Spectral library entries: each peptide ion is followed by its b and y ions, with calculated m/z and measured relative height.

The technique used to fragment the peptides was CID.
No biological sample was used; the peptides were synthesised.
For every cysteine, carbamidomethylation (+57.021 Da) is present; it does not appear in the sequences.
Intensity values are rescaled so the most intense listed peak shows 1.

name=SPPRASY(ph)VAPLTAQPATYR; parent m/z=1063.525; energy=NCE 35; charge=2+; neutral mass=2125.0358
|Mass|intensity|assignment|
|:---|:---|:---|
|438.246|0.01|b4|
|439.230|0.02|y3|
|509.283|0.02|b5|
|607.320|0.12|y5|
|735.378|0.04|y6|
|806.416|0.03|y7|
|809.387|0.01|y14 2+|
|839.345|0.01|b7|
|907.463|0.05|y8|
|922.956|0.20|y16 2+|
|938.413|0.03|b8|
|971.483|1.00|y17 2+|
|1009.450|0.08|b9|
|1020.009|0.08|y18 2+|
|1020.547|0.01|y9|
|1117.600|0.15|y10|
|1188.637|0.07|y11|
|1219.587|0.03|b11|
|1287.706|0.02|y12|
|1519.730|0.09|b14|
|1617.767|0.02|y14|
|1688.804|0.03|y15|
|1844.906|0.06|y16|

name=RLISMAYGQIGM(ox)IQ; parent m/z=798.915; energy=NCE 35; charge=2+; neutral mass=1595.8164
|Mass|intensity|assignment|
|:---|:---|:---|
|260.160|0.14|y2|
|270.192|0.02|b2|
|383.277|0.16|b3|
|407.196|0.05|y3|
|446.739|0.01|b8 2+|
|464.217|0.25|y4|
|470.309|0.07|b4|
|510.768|0.01|b9 2+|
|567.310|0.02|b10 2+|
|577.301|0.31|y5|
|595.821|0.06|b11 2+|
|601.349|0.28|b5|
|669.339|0.36|b12 2+|
|672.386|0.49|b6|
|705.360|0.07|y6|
|725.881|0.69|b13 2+|
|762.381|0.49|y7|
|835.449|0.79|b7|
|892.471|0.12|b8|
|925.445|0.36|y8|
|996.482|0.21|y9|
|1020.530|0.62|b9|
|1127.522|0.06|y10|
|1133.614|1.00|b10|
|1190.635|0.11|b11|
|1214.554|0.25|y11|
|1327.638|0.03|y12|
|1337.670|0.33|b12|
|1450.755|0.23|b13|

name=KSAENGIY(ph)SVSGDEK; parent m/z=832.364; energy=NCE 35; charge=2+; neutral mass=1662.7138
|Mass|intensity|assignment|
|:---|:---|:---|
|276.155|0.26|y2|
|391.182|0.06|y3|
|416.214|0.10|b4|
|448.204|0.18|y4|
|472.200|0.02|b8 2+|
|482.687|0.03|y8 2+|
|515.716|0.02|b9 2+|
|530.257|0.08|b5|
|535.236|0.55|y5|
|539.229|0.03|y9 2+|
|565.250|0.01|b10 2+|
|587.278|0.03|b6|
|608.766|0.01|b11 2+|
|624.761|0.05|y11 2+|
|634.304|0.12|y6|
|689.282|0.11|y12 2+|
|694.790|0.03|b13 2+|
|700.362|0.23|b7|
|721.336|0.35|y7|
|724.801|0.04|y13 2+|
|759.311|0.06|b14 2+|
|768.317|0.96|y14 2+|
|943.392|0.18|b8|
|964.366|0.55|y8|
|1030.424|0.07|b9|
|1077.450|0.15|y9|
|1129.493|0.44|b10|
|1134.471|0.59|y10|
|1216.525|0.15|b11|
|1248.514|0.46|y11|
|1273.546|0.07|b12|
|1377.557|0.05|y12|
|1388.573|1.00|b13|
|1448.594|0.23|y13|
|1517.616|0.31|b14|
|1535.626|0.33|y14|

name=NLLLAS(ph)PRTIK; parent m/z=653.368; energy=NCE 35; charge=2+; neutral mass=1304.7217
|Mass|intensity|assignment|
|:---|:---|:---|
|228.134|0.12|b2|
|260.197|0.05|y2|
|307.703|0.02|y5 2+|
|341.218|0.55|b3|
|361.245|0.07|y3|
|391.202|0.07|y6 2+|
|454.302|0.21|b4|
|473.250|0.02|b8 2+|
|483.263|0.05|y8 2+|
|517.346|0.04|y4|
|525.340|0.31|b5|
|539.805|0.65|y9 2+|
|580.315|0.09|b10 2+|
|596.347|1.00|y10 2+|
|614.398|0.44|y5|
|692.338|0.03|b6|
|781.397|0.41|y6|
|789.391|0.03|b7|
|852.434|0.47|y7|
|945.492|0.07|b8|
|965.518|0.46|y8|
|1046.539|0.04|b9|
|1078.602|0.14|y9|
|1159.624|0.18|b10|

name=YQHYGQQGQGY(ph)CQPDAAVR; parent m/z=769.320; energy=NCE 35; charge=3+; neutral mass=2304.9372
|Mass|intensity|assignment|
|:---|:---|:---|
|274.187|0.03|y2|
|292.129|0.01|b2|
|314.674|0.04|y6 2+|
|345.224|0.06|y3|
|416.262|0.13|y4|
|429.188|0.07|b3|
|458.719|0.07|y8 2+|
|481.709|0.02|b8 2+|
|531.289|0.04|y5|
|545.739|0.04|b9 2+|
|574.249|0.05|b10 2+|
|580.234|0.02|y9 2+|
|592.251|0.06|b4|
|608.744|0.11|y10 2+|
|628.341|1.00|y6|
|649.273|0.06|b5|
|672.774|0.08|y11 2+|
|695.764|0.18|b11 2+|
|701.284|0.23|y12 2+|
|756.400|0.23|y7|
|775.780|0.01|b12 2+|
|777.331|0.06|b6|
|829.343|0.02|y14 2+|
|839.809|0.47|b13 2+|
|857.854|0.05|y15 2+|
|888.335|0.03|b14 2+|
|905.390|0.22|b7|
|916.431|0.29|y8|
|939.385|0.09|y16 2+|
|945.849|0.06|b15 2+|
|962.411|0.08|b8|
|981.367|0.08|b16 2+|
|1007.915|0.10|y17 2+|
|1016.886|0.06|b17 2+|
|1066.420|0.07|b18 2+|
|1071.944|0.02|y18 2+|
|1090.470|0.18|b9|
|1147.492|0.03|b10|
|1159.460|0.05|y9|
|1216.482|0.11|y10|
|1390.521|0.08|b11|
|1550.552|0.02|b12|
|1678.610|0.01|b13|

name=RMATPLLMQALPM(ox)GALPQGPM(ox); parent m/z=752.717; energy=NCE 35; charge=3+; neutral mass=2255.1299
|Mass|intensity|assignment|
|:---|:---|:---|
|263.106|0.41|y2|
|279.147|0.03|b5 2+|
|320.127|0.06|y3|
|359.186|0.08|b3|
|392.231|0.08|b7 2+|
|448.186|0.03|y4|
|457.751|0.09|b8 2+|
|460.234|0.06|b4|
|521.780|0.14|b9 2+|
|545.239|0.64|y5|
|557.286|0.38|b5|
|613.841|0.53|b11 2+|
|658.323|0.18|y6|
|662.367|0.24|b12 2+|
|670.370|0.30|b6|
|729.360|0.85|y7|
|783.455|0.17|b7|
|786.381|0.14|y8|
|799.914|0.23|b15 2+|
|856.456|1.00|b16 2+|
|904.983|0.03|b17 2+|
|914.495|0.17|b8|
|933.417|0.05|y9|
|969.012|0.42|b18 2+|
|997.523|0.70|b19 2+|
|1030.470|0.70|y10|
|1042.554|0.06|b9|
|1046.049|0.15|b20 2+|
|1113.591|0.05|b10|
|1143.554|0.09|y11|
|1214.591|0.06|y12|
|1226.675|0.15|b11|
|1342.649|0.06|y13|

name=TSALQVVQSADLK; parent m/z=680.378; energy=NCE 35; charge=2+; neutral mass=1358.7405
|Mass|intensity|assignment|
|:---|:---|:---|
|260.124|0.26|b3|
|373.208|0.19|b4|
|375.224|0.27|y3|
|446.261|0.14|y4|
|494.277|0.04|y9 2+|
|501.267|0.19|b5|
|533.293|0.51|y5|
|550.819|0.10|y10 2+|
|586.338|0.15|y11 2+|
|600.335|0.41|b6|
|629.854|0.02|y12 2+|
|661.352|0.56|y6|
|699.404|0.25|b7|
|760.420|1.00|y7|
|827.462|0.26|b8|
|859.488|0.68|y8|
|914.494|0.12|b9|
|985.531|0.14|b10|
|987.547|0.67|y9|
|1100.558|0.37|b11|
|1171.668|0.07|y11|
|1213.642|0.13|b12|

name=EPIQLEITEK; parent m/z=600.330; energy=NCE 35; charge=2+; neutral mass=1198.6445
|Mass|intensity|assignment|
|:---|:---|:---|
|276.155|0.07|y2|
|340.187|0.01|b3|
|377.203|0.70|y3|
|430.740|0.11|y7 2+|
|487.282|0.46|y8 2+|
|490.287|0.53|y4|
|535.808|0.09|y9 2+|
|581.329|0.03|b5|
|619.330|1.00|y5|
|732.414|0.75|y6|
|823.456|0.01|b7|
|860.472|0.37|y7|
|973.556|0.07|y8|

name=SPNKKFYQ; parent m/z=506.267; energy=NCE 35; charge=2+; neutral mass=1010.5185
|Mass|intensity|assignment|
|:---|:---|:---|
|147.076|0.17|y1|
|185.092|0.11|b2|
|293.155|0.06|y4 2+|
|310.140|0.28|y2|
|351.700|0.14|b6 2+|
|414.224|0.72|y6 2+|
|427.230|0.14|b4|
|433.232|0.28|b7 2+|
|457.208|0.22|y3|
|462.751|1.00|y7 2+|
|555.325|0.19|b5|
|585.303|0.28|y4|
|702.393|0.19|b6|
|713.398|0.44|y5|
|827.441|0.28|y6|
|865.457|0.81|b7|